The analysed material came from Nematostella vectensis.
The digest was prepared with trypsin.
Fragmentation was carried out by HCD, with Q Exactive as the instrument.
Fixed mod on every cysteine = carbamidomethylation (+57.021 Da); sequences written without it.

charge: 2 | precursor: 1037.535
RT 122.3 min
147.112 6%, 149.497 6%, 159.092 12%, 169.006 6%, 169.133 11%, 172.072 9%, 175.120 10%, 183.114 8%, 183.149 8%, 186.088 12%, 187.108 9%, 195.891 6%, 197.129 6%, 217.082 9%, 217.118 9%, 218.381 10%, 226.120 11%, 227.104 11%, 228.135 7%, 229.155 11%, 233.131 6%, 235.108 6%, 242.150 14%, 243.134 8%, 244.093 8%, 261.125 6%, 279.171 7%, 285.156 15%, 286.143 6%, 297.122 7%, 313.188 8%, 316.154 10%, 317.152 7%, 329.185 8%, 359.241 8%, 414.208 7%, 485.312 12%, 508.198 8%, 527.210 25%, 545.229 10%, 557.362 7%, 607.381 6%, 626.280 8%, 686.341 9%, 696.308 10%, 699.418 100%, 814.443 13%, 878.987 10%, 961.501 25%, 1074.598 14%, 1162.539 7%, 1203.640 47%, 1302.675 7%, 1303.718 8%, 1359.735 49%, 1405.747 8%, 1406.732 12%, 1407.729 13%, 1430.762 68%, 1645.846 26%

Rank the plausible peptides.
SVDADGVAGVELFDPSGVAIR
Estimated probability: 0.99

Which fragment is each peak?
| m/z | ion |
|---|---|
| 175.120 | y1 |
| 359.241 | y3 |
| 699.418 | y7 |
| 814.443 | y8 |
| 1074.598 | y10 |
| 1203.640 | y11 |
| 1359.735 | y13 |
| 1430.762 | y14 |
| 187.108 | b2 |
| 545.229 | b6 |
| 527.210 | b6-H2O |
| 626.280 | b7-H2O |
| 228.135 | int(GVA) |
| 243.134 | int(EL) |
| 244.093 | int(ADG) |
| 285.156 | int(GVAG) |
| 286.143 | int(VDA) |

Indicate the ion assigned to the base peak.
m/z 699.418: y7, the last 7 residues (PSGVAIR), charge 1+.

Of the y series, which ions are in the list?
y1, y3, y7, y8, y10, y11, y13 and y14.

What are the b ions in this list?
b2 and b6.

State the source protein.
Tudor domain-containing protein (NEMVEDRAFT_v1g245679, A7SJJ0), residues 1199 to 1219.